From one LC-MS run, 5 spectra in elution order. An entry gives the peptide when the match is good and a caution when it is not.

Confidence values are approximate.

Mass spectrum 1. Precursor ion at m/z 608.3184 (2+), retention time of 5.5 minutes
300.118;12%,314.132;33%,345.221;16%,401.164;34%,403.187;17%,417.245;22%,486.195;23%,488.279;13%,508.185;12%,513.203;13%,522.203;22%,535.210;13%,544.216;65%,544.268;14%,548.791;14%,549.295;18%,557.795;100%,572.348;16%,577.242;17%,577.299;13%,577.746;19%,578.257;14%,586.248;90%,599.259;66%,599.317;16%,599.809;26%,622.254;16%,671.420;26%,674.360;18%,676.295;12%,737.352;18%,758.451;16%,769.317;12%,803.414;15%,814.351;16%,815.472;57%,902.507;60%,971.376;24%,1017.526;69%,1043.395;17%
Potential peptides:
1) TPDSGSVNIGLR: confident
Theoretical neutral mass: 1214.6255 Da
Mass error: -2.7 ppm
Ions assigned:
ion	m/z
int. PDS	300.118
b3	314.132
y3	345.221
b4	401.164
y11-H2O(2+)	548.791
y11-H2O(2+) isotope	549.295
y11(2+)	557.795
y5	572.348
parent-H2O(2+)	599.317
parent-NH3(2+)	599.809
y6	671.420
y7	758.451
y8	815.472
y9	902.507
y10	1017.526

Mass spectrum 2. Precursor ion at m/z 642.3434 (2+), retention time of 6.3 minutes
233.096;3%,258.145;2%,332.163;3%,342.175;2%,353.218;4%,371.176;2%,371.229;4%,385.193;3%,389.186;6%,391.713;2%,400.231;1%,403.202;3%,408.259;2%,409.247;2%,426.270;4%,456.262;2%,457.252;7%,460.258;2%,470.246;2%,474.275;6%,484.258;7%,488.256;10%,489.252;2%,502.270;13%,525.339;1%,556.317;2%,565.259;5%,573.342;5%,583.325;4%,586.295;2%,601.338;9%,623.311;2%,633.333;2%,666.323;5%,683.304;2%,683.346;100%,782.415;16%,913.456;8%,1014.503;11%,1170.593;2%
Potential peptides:
1) IGVTMVPEGPAGR: confident
Theoretical neutral mass: 1282.6704 Da
Mass error: +1.5 ppm
Ions assigned:
ion	m/z
int. TM	233.096
int. GVT	258.145
int. VTM	332.163
y7(2+)	342.175
b4-H2O	353.218
b4	371.229
int. GVTM	389.186
y8(2+)	391.713
y4	400.231
y5	457.252
a5	474.275
b5-H2O	484.258
b5	502.270
a6	573.342
b6-H2O	583.325
y6	586.295
b6	601.338
parent-H2O(2+)	633.333
y7-NH3	666.323
y7	683.346
y8	782.415
y9	913.456
y10	1014.503
y12	1170.593

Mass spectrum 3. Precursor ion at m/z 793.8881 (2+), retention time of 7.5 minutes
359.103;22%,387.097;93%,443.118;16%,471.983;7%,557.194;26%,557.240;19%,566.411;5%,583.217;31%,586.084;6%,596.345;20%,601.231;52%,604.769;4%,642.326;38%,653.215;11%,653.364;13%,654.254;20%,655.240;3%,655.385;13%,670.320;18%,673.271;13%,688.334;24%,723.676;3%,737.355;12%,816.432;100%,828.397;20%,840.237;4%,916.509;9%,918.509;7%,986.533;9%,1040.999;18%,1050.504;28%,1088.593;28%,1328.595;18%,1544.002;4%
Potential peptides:
1) [-17.0265]-QDC[+57.0215]ITAVYGAAHGIK: fairly confident
Theoretical neutral mass: 1585.7559 Da
Mass error: +3.6 ppm
Ions assigned:
ion	m/z
a3	359.103
b3	387.097
b5-H2O	583.217
y6	596.345
b5	601.231
y7	653.364
b6-H2O	654.254
b6-NH3	655.240
y8	816.432
y10	986.533

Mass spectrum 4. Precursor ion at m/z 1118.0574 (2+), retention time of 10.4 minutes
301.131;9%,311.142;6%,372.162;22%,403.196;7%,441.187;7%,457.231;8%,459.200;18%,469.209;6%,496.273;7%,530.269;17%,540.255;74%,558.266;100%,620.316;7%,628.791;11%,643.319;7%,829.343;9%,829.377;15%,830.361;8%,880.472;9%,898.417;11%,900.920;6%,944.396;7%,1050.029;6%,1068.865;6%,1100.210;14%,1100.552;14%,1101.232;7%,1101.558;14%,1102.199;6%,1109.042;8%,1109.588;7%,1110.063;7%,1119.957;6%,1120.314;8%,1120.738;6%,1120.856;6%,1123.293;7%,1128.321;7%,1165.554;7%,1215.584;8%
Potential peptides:
1) HYASVPGWASAEVIFSEGLSK: fairly confident
Theoretical neutral mass: 2234.1008 Da
Mass error: -0.2 ppm
Ions assigned:
ion	m/z
b2	301.131
b3	372.162
b4-H2O	441.187
b4	459.200
a5	530.269
b5-H2O	540.255
b5	558.266
y6	620.316
b12(2+)	628.791
y8	880.472
b8	898.417
parent-H2O(2+)	1109.042

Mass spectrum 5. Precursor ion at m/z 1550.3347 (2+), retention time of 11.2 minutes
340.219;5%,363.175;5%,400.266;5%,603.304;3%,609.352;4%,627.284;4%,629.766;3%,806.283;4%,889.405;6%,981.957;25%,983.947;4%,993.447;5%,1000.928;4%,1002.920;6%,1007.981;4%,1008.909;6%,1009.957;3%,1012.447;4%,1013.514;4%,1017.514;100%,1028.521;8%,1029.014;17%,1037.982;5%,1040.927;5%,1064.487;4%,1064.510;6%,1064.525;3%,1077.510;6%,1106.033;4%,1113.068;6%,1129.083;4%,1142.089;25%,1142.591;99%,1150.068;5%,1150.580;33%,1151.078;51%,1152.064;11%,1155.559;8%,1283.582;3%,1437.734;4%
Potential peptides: unassigned

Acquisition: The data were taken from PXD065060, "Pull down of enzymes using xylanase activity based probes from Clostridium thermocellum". Sample from Acetivibrio thermocellus DSM 2360. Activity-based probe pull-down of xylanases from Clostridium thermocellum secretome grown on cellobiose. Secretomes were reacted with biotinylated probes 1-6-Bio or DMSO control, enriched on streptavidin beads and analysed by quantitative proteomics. Sample details: strain: DSM 2360; material: secretome; medium: MTC medium with cellobiose. Enzyme used for proteolysis: trypsin. Acquired on timsTOF HT.